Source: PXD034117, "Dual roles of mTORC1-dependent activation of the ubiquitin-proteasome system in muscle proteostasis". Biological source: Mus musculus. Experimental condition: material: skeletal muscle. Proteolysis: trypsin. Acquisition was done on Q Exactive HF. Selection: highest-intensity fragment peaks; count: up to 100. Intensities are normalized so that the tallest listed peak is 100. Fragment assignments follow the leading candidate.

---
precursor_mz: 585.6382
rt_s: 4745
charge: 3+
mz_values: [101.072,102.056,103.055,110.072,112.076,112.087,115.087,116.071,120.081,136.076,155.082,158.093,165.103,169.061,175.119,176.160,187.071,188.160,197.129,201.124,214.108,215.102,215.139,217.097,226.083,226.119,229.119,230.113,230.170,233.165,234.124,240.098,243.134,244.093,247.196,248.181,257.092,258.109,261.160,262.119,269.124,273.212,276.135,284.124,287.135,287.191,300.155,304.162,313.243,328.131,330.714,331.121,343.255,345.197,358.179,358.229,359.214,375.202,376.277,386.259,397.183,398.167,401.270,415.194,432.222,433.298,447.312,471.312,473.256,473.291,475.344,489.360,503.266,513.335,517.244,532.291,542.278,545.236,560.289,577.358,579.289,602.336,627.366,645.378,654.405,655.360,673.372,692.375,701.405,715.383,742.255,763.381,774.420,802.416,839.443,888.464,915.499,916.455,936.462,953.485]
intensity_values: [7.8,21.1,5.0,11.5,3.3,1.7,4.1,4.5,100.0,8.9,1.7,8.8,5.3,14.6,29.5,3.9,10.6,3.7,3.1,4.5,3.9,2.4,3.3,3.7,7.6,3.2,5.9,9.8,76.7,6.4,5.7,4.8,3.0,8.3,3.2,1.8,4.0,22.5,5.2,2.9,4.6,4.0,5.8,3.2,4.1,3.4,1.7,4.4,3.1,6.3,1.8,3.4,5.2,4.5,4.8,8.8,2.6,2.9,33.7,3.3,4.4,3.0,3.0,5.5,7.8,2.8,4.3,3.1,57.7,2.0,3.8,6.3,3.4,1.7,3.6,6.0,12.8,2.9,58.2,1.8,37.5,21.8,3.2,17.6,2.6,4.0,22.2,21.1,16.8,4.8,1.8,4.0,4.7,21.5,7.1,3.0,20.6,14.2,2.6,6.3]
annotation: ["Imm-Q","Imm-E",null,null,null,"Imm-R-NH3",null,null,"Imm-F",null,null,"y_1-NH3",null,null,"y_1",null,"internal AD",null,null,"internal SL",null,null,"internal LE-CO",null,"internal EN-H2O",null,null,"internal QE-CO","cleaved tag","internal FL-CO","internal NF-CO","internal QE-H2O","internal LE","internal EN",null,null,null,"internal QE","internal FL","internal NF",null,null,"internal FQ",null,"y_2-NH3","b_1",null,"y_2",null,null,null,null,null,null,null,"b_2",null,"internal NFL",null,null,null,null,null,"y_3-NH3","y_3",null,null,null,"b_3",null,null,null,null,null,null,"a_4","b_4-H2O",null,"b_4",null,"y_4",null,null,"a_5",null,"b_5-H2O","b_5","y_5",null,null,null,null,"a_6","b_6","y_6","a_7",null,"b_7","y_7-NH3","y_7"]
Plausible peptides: {"[+229.1629]-GADSLENFLFQER": "99%"}
Mods: a TMT 6/10/11-plex tag on the N-terminus; Chemical formula: C75[13C]4H120N19[15N]O25; Calculated monoisotopic mass: 1753.8838 Da; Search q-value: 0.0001; Protein match: ATP-dependent RNA helicase DDX3Y (Ddx3y, Q62095); Taxon: Mus musculus; Precursor neutral mass: 1753.893 Da; Stretches of unproven order: none